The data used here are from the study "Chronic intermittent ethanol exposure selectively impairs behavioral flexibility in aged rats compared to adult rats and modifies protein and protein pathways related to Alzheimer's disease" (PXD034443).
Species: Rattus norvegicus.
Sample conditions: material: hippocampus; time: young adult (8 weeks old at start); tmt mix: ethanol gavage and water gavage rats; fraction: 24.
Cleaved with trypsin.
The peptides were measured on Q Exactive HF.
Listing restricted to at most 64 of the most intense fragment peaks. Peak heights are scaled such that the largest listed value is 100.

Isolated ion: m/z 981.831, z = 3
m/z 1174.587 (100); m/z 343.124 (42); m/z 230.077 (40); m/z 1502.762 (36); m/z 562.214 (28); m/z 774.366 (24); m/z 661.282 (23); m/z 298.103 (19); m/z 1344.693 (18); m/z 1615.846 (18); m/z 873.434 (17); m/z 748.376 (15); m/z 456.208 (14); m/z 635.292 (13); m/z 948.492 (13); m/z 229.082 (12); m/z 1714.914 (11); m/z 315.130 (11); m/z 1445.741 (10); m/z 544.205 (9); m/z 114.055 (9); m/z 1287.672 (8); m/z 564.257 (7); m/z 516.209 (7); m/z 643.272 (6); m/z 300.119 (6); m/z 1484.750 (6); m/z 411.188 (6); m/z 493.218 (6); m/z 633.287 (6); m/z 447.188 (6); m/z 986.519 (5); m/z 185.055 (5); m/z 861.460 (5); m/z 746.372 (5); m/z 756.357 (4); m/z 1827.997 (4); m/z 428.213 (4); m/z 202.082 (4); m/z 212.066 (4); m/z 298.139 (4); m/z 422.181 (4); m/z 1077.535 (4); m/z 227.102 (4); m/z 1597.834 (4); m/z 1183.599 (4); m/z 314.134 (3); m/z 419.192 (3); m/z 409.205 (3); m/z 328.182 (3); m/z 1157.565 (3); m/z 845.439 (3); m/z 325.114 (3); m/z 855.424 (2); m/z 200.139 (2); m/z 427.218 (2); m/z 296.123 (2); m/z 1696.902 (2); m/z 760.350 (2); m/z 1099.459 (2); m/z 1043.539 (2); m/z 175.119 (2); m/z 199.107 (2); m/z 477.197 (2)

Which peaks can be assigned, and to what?
y1 +R = 175.119 | y3 +C(+57.02)S = 422.181 | y4 +A = 493.218 | y5 +A = 564.257 | y6 +A = 635.292 | y7 +I = 748.376 | y8 +I = 861.460 | y9 +S = 948.492 | y10 +E = 1077.535 | y11 +P = 1174.587 | y12 +L = 1287.672 | y13 +G = 1344.693 | y14 +T = 1445.741 | y15 +G = 1502.762 | y16 +I = 1615.846 | y17 +V = 1714.914 | y18 +I = 1827.997 | b1 +(+42.01)-A = 114.055 | b2 +D = 229.082 | b3 +N = 343.124 | b4 +L = 456.208 | y11-NH3 = 1157.565 | y15-H2O = 1484.750 | y16-H2O = 1597.834 | y17-H2O = 1696.902 | b3-H2O = 325.114 | b10-NH3 = 1099.459 | a3 = 315.130 | a4 = 428.213 | internal-PE-CO = 199.107 | internal-DN-CO = 202.082 | internal-PE = 227.102 | internal-DN = 230.077 | internal-PES-H2O = 296.123 | internal-PSD = 300.119 | internal-PES = 314.134 | internal-LPES = 427.218 | internal-PSDF = 447.188 | internal-DFDV = 477.197 | internal-PSDFD = 562.214 | internal-PSDFDV = 661.282

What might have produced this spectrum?
1) (+42.01)-ADNLPSDFDVIVIGTGLPESIIAAAC(+57.02)SR (0.99)

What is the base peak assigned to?
Assignment for m/z 1174.587: y11, i.e. the last 11 residues (PESIIAAACSR), charge 1+.

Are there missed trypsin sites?
None.